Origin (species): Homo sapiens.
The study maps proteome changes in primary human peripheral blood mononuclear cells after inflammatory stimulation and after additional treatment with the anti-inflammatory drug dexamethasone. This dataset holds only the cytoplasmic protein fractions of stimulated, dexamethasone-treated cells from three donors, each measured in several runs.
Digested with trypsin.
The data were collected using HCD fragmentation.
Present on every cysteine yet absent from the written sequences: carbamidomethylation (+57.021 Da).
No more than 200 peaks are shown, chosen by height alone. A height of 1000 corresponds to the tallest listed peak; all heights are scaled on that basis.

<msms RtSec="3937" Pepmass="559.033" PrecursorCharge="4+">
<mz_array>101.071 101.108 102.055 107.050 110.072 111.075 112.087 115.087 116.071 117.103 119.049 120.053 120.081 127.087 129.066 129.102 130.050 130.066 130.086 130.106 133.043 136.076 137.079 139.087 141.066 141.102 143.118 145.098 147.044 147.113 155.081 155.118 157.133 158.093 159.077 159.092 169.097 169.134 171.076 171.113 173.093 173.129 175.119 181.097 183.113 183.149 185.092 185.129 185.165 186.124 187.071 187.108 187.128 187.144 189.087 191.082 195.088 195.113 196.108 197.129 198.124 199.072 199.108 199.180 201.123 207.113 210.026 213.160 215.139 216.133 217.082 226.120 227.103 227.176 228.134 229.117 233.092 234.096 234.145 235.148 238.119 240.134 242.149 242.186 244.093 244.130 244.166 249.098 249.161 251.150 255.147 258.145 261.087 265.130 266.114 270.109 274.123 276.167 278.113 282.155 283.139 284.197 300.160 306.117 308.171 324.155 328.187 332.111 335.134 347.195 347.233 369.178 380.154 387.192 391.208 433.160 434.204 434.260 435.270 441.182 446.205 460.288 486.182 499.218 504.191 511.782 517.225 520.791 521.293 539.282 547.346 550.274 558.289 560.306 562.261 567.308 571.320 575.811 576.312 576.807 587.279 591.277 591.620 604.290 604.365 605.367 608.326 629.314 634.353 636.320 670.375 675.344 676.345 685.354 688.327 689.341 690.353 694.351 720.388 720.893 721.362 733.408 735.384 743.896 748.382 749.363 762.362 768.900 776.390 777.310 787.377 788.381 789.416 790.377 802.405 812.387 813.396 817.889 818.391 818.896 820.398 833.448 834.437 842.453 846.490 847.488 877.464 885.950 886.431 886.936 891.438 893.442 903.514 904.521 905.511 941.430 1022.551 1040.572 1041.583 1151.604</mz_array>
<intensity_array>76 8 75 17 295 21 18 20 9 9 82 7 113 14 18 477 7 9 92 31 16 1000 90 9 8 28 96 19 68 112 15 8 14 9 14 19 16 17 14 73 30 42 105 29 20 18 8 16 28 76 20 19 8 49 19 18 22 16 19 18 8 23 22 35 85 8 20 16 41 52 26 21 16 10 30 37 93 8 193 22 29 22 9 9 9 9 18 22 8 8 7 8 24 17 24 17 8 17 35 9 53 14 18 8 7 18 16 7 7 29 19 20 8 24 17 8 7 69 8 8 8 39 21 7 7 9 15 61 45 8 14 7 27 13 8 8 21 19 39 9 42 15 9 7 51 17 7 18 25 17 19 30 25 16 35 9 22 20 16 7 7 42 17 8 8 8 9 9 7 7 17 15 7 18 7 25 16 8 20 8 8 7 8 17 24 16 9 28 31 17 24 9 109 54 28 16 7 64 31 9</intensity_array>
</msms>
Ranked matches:
1) YNGKSEDTAVQHGLEGLSISK [99%]
Mods: none
Formula: C95H153N27O35
Theoretical neutral mass: 2232.1022 Da
Explained intensity: 60%
Species: Homo sapiens
Neutral mass: 2232.103 Da
Order taken from the database: Y1-N2, S5-A9, V10-Q11
What each peak is: 136.076 = imm(Y); 129.102 = y1-H2O; 110.072 = imm(H); 234.145 = y2; 147.113 = y1; 903.514 = y9; 143.118 = int(AV-CO); 130.086 = y1-NH3; 137.079 = imm(Y) M+1; 201.123 = int(LS); 186.124 = int(GK); 101.071 = imm(Q); 102.055 = imm(E); 171.113 = int(AV); 434.260 = y4; 1040.572 = y10; 520.791 = y10++; 904.521 = y9 M+1; 216.133 = y2-H2O; 604.365 = y6; 521.293 = y10++ M+1; 173.129 = int(LS-CO); 733.408 = y7; 576.312 = y11-NH3++; 278.113 = b2; 1041.583 = y10 M+1; 173.093 = int(TA); 228.134 = int(VQ); 885.950 = y17++; 217.082 = int(SE); 634.353 = y12++; 846.490 = y8; 261.087 = b2-NH3; 199.072 = int(SE-H2O); 240.134 = int(GLS-H2O); 195.088 = int(HG); 235.148 = y2 M+1; 111.075 = imm(H) M+1; 183.113 = int(LS-H2O); 187.071 = int(EG); 347.233 = y3; 575.811 = y11-H2O++; 145.098 = int(TA-CO); 189.087 = int(SE-CO); 605.367 = y6 M+1; 847.488 = y8 M+1; 155.081 = int(TA-H2O); 159.077 = int(EG-CO); 547.346 = y5; 768.900 = y15-H2O++; 511.782 = y10-H2O++; 1151.604 = y11-NH3; 258.145 = int(GLS); 446.205 = b4-NH3; 187.128 = int(GK) M+1; 101.108 = imm(K); 335.134 = b3; 777.310 = b7-NH3; 332.111 = int(SED); 308.171 = int(HGL)